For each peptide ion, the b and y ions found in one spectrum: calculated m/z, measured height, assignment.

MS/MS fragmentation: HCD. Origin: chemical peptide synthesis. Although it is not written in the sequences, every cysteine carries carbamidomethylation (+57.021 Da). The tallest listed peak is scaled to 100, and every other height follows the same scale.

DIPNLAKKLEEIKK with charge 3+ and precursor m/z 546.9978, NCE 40
705.938|100.0 y12 2+
147.113|63.2 y1
275.208|62.4 y2
657.411|46.5 y11 2+
887.556|45.4 y7
759.461|40.9 y6
1086.688|32.0 y9
600.390|28.3 y10 2+
646.377|26.0 y5
229.118|25.2 b2
1015.651|23.3 y8
388.292|19.5 y3
543.848|16.2 y9 2+
517.334|11.2 y4
508.329|9.6 y8 2+
444.282|6.3 y7 2+
1313.815|4.9 y11

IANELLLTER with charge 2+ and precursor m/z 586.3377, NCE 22
631.377|100.0 y5
518.293|91.5 y4
185.128|66.4 b2
405.209|62.9 y3
987.547|54.7 y8
744.461|51.3 y6
428.214|48.4 b4
494.277|47.8 y8 2+
541.298|43.2 b5
654.382|23.7 b6
299.171|22.5 b3
1058.584|22.1 y9
873.504|18.7 y7
304.162|16.9 y2
529.796|9.5 y9 2+
175.119|8.1 y1
767.466|7.2 b7
868.514|1.8 b8
437.256|0.8 y7 2+
997.556|0.5 b9
372.734|0.4 y6 2+

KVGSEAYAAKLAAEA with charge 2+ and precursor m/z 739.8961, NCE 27
695.372|100.0 b14 2+
877.441|54.1 b9
630.851|53.4 b13 2+
595.332|48.0 b12 2+
735.367|31.3 b7
1251.622|30.6 y13
559.814|28.2 b11 2+
806.404|27.4 b8
572.304|22.3 b6
1005.536|22.1 b10
1118.620|16.8 b11
602.351|16.0 y6
744.425|16.0 y8
228.171|15.2 b2
673.388|15.1 y7
978.525|13.6 y10
907.488|12.8 y9
1350.690|12.8 y14
474.256|11.8 y5
1189.658|10.8 b12
501.267|10.4 b5
361.172|8.9 y4
219.098|8.8 y2
290.135|8.7 y3
1260.695|6.3 b13
372.224|4.7 b4
675.849|4.5 y14 2+
1107.568|4.4 y11
503.272|4.0 b10 2+
1194.600|3.8 y12
285.192|3.7 b3

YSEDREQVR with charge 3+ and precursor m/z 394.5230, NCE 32
509.749|100.0 y8 2+
401.712|25.7 y6 2+
175.119|22.5 y1
466.233|21.4 y7 2+
344.198|18.8 y5 2+
531.289|7.9 y4
274.187|3.3 y2
251.103|2.5 b2

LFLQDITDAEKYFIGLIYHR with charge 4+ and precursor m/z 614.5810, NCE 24
480.266|100.0 y11 3+
732.388|97.2 y18 3+
261.160|74.0 b2
694.693|44.3 y17 3+
977.507|43.2 y16 2+
475.241|37.1 y3
781.411|32.5 y19 3+
652.007|31.4 y16 3+
863.452|30.4 y14 2+
758.431|29.6 y6
588.325|22.1 y4
502.302|11.6 b4
374.244|11.1 b3
613.665|10.1 y15 3+
919.994|9.9 y15 2+
294.666|9.8 y4 2+
1041.536|9.3 y17 2+
575.970|8.9 y14 3+
755.414|8.5 y12 2+
175.119|8.1 y1
871.515|7.6 y7
379.719|7.3 y6 2+
701.409|7.0 y5
312.178|6.8 y2
617.329|6.3 b5
812.928|5.9 y13 2+
877.954|5.7 b15 2+
719.367|5.5 b12 2+
436.261|4.6 y7 2+
591.327|4.6 y9 2+
849.443|4.1 b14 2+
351.208|3.9 y5 2+
503.945|3.2 y12 3+

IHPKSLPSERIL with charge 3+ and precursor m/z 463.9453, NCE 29
251.150|100.0 b2
570.343|87.4 y10 2+
357.711|81.7 y6 2+
714.414|73.7 y6
617.362|33.0 y5
914.531|29.7 y8
521.816|11.3 y9 2+
530.330|7.8 y4
338.711|6.1 b6 2+
563.330|6.0 b5
638.872|5.7 y11 2+
827.499|5.2 y7
282.169|4.9 b5 2+
676.414|4.8 b6
629.867|4.8 b11 2+
401.287|4.3 y3
1042.625|3.0 y9
132.102|2.4 y1
476.298|1.7 b4
387.237|1.4 b7 2+
414.253|1.3 y7 2+
348.203|0.9 b3
573.325|0.8 b10 2+
245.186|0.4 y2
430.753|0.4 b8 2+
238.653|0.3 b4 2+
1139.678|0.3 y10